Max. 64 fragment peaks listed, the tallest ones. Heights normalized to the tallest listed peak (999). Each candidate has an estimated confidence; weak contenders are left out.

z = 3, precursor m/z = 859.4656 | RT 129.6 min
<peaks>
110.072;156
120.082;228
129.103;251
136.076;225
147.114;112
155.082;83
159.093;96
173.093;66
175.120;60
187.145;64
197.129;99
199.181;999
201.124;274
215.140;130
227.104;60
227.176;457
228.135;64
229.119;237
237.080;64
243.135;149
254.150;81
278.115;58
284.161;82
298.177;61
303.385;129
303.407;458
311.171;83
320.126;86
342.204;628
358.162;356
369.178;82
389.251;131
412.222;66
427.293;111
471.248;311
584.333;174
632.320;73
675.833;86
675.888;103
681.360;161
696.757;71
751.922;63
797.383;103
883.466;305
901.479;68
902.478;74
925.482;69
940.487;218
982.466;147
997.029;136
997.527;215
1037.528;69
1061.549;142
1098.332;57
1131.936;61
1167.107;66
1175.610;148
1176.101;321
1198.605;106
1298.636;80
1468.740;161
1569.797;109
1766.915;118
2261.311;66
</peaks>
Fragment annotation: 129.10 y1-H2O, 136.08 Imm-Y, 147.11 y1, 159.09 Imm-W, 187.15 int. LT-CO, 197.13 int. PV, 199.18 a2, 201.12 int. VT, 215.14 int. LT, 227.18 b2, 228.14 int. IN, 229.12 int. ID, 243.14 int. LE, 298.18 int. PVT, 311.17 int. NPV, 342.20 b3, 358.16 int. DLE, 389.25 y3, 412.22 int. NPVT, 471.25 int. IDLE, 584.33 b5, 681.36 y5, 883.47 y15++, 940.49 y16++, 982.47 y7, 997.03 y17++, 997.53 y17++ M+1, 1061.55 y18++, 1175.61 y20++, 1298.64 y10, 1468.74 y12, 1569.80 y13
First choice: IIDLEINPVTGLTSKWDYENKK (prob. 0.99)
Calculated mass: 2575.3534 Da
Precursor error: +8.4 ppm
Explained intensity: 67%
Backbone bonds with an ion: 13 of 21
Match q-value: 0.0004
Organism: Drosophila melanogaster
Observed mass: 2575.375 Da

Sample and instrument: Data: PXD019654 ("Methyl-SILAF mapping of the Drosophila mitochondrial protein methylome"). The sample material stems from Drosophila melanogaster. The peptides result from digestion with trypsin. Dissociation method: HCD.